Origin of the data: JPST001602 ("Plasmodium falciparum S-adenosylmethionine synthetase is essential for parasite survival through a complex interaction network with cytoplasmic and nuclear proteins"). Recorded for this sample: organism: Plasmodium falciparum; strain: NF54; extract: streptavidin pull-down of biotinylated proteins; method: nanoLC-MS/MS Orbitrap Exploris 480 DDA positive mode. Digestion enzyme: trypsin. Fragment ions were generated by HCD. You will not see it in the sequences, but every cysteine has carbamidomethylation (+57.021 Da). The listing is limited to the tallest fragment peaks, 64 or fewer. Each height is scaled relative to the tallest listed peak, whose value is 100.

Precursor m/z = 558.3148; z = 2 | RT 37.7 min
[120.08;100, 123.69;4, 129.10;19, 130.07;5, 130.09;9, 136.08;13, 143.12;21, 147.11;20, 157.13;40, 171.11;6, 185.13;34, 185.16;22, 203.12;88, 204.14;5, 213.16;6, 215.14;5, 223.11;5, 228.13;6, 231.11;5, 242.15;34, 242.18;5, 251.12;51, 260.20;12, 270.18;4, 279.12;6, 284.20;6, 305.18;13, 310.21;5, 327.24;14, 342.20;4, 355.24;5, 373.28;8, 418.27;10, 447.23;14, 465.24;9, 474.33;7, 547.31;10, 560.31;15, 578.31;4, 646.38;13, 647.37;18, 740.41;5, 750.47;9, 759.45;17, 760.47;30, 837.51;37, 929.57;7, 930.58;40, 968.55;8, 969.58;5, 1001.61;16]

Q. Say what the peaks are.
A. [(147.11, "y1"), (260.20, "y2"), (373.28, "y3"), (474.33, "y4"), (750.47, "y6"), (837.51, "y7"), (968.55, "y8"), (279.12, "b2"), (129.10, "y1-H2O"), (130.09, "y1-NH3"), (251.12, "a2"), (465.24, "SYLT internal"), (120.08, "imm. F"), (136.08, "imm. Y")]

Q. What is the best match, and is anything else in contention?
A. {"FMSYLTLIK": "near certain"}
Likely interfering peptide: LAGILVELTGK [z=2] - b2 185.13, b3 242.15, y3 305.18, b4 355.24, y5 547.31, y9 929.57